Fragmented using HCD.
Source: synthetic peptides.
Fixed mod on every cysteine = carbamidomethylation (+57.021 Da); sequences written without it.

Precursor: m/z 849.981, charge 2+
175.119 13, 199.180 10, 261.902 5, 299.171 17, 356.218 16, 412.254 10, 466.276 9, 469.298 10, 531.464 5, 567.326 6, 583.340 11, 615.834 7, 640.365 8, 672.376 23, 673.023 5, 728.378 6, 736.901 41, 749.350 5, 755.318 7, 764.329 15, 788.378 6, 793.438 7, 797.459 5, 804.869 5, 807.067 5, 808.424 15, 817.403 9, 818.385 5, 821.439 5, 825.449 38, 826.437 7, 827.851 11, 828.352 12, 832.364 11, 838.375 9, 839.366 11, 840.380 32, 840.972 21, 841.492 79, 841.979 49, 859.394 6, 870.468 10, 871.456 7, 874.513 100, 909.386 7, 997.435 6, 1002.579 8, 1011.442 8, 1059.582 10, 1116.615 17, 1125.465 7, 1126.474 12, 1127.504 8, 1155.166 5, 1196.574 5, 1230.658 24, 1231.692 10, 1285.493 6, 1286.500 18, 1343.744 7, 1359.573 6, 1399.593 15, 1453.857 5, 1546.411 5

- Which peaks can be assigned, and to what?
  175.119 y1 +R
466.276 y3 +YK
567.326 y4 +T
874.513 y7 +PPL
1002.579 y8 +Q
1116.615 y10 +GG
1230.658 y11 +N
615.834 y11++
1343.744 y12 +L
672.376 y12++
736.901 y13++ +E
793.438 y14++ +I
356.218 b3 +IIE
469.298 b4 +L
583.340 b5 +N
640.365 b6 +G
825.449 b8 +GQ
728.378 y13-NH3++
808.424 b8-NH3
199.180 a2
840.972 p-H2O++

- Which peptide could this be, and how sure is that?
  IIELNGGQPPLTYKR - confident, 99%

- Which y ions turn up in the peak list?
  y1, y3, y4, y7, y8, y10, y11, y12, y13 and y14.